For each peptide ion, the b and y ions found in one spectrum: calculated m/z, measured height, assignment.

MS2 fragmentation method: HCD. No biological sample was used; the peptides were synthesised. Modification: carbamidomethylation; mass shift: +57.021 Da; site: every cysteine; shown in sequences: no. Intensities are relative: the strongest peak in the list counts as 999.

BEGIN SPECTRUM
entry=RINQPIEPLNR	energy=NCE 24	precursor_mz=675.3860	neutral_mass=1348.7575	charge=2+
Mass	Abundance	Ion
175.119	226	y1
270.192	22	b2
289.162	23	y2
384.235	51	b3
426.240	37	b7^2
499.299	873	y4
512.294	99	b4
722.431	81	b6
838.478	151	y7
851.473	999	b7
1061.610	81	b9
1175.653	217	b10
1193.664	82	y10
END SPECTRUM

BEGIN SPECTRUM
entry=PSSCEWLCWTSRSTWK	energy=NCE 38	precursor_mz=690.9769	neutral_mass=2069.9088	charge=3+
Mass	Abundance	Ion
147.113	999	y1
185.092	502	b2
333.192	220	y2
561.197	313	b5
606.285	103	y9^2
677.373	79	y5
764.405	333	y6
860.361	84	b7
865.453	607	y7
1051.532	525	y8
1211.563	573	y9
1324.647	351	y10
END SPECTRUM

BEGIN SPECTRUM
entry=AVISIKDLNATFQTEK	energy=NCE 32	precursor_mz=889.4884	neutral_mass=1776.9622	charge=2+
Mass	Abundance	Ion
147.113	269	y1
171.113	792	b2
276.155	169	y2
284.197	455	b3
371.229	710	b4
377.203	520	y3
477.785	21	b9^2
484.313	54	b5
505.262	279	y4
513.303	13	b10^2
563.827	24	b11^2
612.408	19	b6
637.361	13	b12^2
647.836	434	y11^2
652.330	386	y5
704.378	154	y12^2
727.435	246	b7
747.894	330	y13^2
751.914	23	b14^2
753.378	320	y6
804.436	406	y14^2
824.415	283	y7
840.519	112	b8
853.970	57	y15^2
938.458	461	y8
954.562	81	b9
1025.599	83	b10
1051.542	417	y9
1126.647	86	b11
1166.569	984	y10
1273.715	44	b12
1294.664	999	y11
1401.774	35	b13
1407.748	211	y12
1494.780	389	y13
1502.821	14	b14
1607.864	75	y14
1631.864	19	b15
END SPECTRUM

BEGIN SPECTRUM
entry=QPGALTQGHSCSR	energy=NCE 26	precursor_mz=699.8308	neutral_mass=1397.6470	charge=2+
Mass	Abundance	Ion
466.704	279	y8^2
509.214	446	y4
523.246	412	y9^2
568.309	143	b6
587.275	759	y11^2
635.802	437	y12^2
646.273	757	y5
703.294	803	y6
831.353	683	y7
932.400	999	y8
1045.484	357	y9
1173.543	480	y11
END SPECTRUM

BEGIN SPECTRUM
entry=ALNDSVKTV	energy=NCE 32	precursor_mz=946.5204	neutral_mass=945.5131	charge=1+
Mass	Abundance	Ion
185.128	319	b2
219.134	55	y2
299.171	289	b3
347.229	999	y3
414.198	332	b4
446.297	92	y4
501.230	646	b5
533.329	170	y5
600.299	292	b6
648.356	102	y6
728.394	139	b7
762.399	109	y7
829.441	712	b8
END SPECTRUM

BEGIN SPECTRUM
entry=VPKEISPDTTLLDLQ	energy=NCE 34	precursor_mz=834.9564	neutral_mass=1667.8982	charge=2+
Mass	Abundance	Ion
147.076	999	y1
197.128	71	b2
260.160	472	y2
325.223	58	b3
375.187	58	y3
433.735	24	b8^2
454.266	150	b4
488.271	49	y4
534.782	150	b10^2
567.350	225	b5
591.324	102	b11^2
601.356	13	y5
647.866	14	b12^2
654.382	281	b6
705.380	89	b13^2
751.435	12	b7
866.462	91	b8
967.509	100	b9
1015.531	17	y9
1068.557	264	b10
1181.641	200	b11
1294.725	92	b12
1409.752	212	b13
1522.836	38	b14
END SPECTRUM

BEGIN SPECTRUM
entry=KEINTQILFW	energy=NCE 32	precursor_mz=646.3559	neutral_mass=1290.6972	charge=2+
Mass	Abundance	Ion
205.097	999	y1
258.145	21	b2
293.663	13	b5^2
352.166	909	y2
357.693	105	b6^2
371.229	81	b3
414.235	53	b7^2
465.250	26	y3
470.777	12	b8^2
485.272	56	b4
586.320	62	b5
714.378	420	b6
827.462	713	b7
940.546	606	b8
1087.615	225	b9
END SPECTRUM

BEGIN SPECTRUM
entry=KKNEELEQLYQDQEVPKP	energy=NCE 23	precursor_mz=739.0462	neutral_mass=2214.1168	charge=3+
Mass	Abundance	Ion
116.071	204	y1
129.102	310	b2^2
244.166	71	y2
341.218	597	y3
440.287	99	y4
500.259	169	b8^2
552.272	67	y9^2
556.801	296	b9^2
638.333	219	b10^2
672.843	68	y11^2
697.388	82	y6
702.362	194	b11^2
742.409	66	b6
759.875	79	b12^2
812.415	206	y7
888.426	206	b14^2
937.960	999	b15^2
940.473	276	y8
986.487	82	b16^2
999.511	106	b8
1044.018	70	y17^2
1050.534	138	b17^2
1103.537	250	y9
1112.595	116	b9
END SPECTRUM

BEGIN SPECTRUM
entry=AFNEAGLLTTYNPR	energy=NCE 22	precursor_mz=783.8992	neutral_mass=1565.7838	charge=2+
Mass	Abundance	Ion
219.113	42	b2
272.172	352	y2
333.156	146	b3
386.215	218	y3
462.198	198	b4
533.235	201	b5
549.278	227	y4
590.257	87	b6
650.326	405	y5
674.846	106	y12^2
703.341	243	b7
751.373	923	y6
816.425	226	b8
864.457	999	y7
917.473	79	b9
977.541	185	y8
1034.563	995	y9
1105.600	513	y10
1234.643	131	y11
1295.627	89	b12
1348.686	41	y12
END SPECTRUM

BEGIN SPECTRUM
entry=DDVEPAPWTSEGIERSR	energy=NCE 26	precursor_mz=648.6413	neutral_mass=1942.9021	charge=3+
Mass	Abundance	Ion
175.119	4	y1
231.061	58	b2
330.130	109	b3
459.172	46	b4
659.331	88	y11^2
694.849	30	y12^2
743.376	999	y13^2
807.897	234	y14^2
857.431	58	y15^2
END SPECTRUM

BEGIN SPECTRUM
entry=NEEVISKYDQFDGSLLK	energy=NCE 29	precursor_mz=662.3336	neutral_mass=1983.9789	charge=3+
Mass	Abundance	Ion
147.113	337	y1
244.093	999	b2
260.197	194	y2
373.135	705	b3
373.281	72	y3
460.313	39	y4
472.204	190	b4
517.334	280	y5
632.361	333	y6
657.340	320	y11^2
700.856	960	y12^2
757.398	956	y13^2
779.430	287	y7
806.933	561	y14^2
871.454	913	y15^2
907.488	192	y8
935.975	69	y16^2
1022.515	306	y9
1185.579	471	y10
1313.674	60	y11
1400.706	156	y12
1513.790	50	y13
END SPECTRUM